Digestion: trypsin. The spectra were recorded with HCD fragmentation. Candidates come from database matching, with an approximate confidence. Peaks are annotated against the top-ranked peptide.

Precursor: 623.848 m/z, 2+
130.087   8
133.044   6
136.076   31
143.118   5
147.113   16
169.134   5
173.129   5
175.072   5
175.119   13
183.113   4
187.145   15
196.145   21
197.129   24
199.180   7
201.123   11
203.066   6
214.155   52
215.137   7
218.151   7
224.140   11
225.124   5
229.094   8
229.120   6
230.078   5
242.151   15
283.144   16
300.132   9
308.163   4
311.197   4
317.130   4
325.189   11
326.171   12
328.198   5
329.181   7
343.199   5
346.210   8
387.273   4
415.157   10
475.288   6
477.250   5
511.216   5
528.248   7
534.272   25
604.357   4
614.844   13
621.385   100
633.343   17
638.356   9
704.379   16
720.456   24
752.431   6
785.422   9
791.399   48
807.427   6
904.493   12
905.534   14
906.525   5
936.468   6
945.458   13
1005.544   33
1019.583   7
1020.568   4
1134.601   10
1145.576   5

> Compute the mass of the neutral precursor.
Evaluating 2 × (m/z − 1.00728) gives 1245.681 Da.

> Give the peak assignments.
147.113 = y1, 218.151 = y2, 346.210 = y3, 477.250 = y4, 534.272 = y5, 633.343 = y6, 704.379 = y7, 904.493 = y9, 1005.544 = y10, 242.151 = b2, 343.199 = b3, 130.087 = y1-NH3, 201.123 = y2-NH3, 328.198 = y3-H2O, 329.181 = y3-NH3, 224.140 = b2-H2O, 225.124 = b2-NH3, 325.189 = b3-H2O, 326.171 = b3-NH3, 752.431 = b8-H2O, 214.155 = a2, 614.844 = parent-H2O++, 317.130 = int. GMQ

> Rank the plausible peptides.
QITISAVGMQAK
Probability correct: 0.99
Not ruled out: none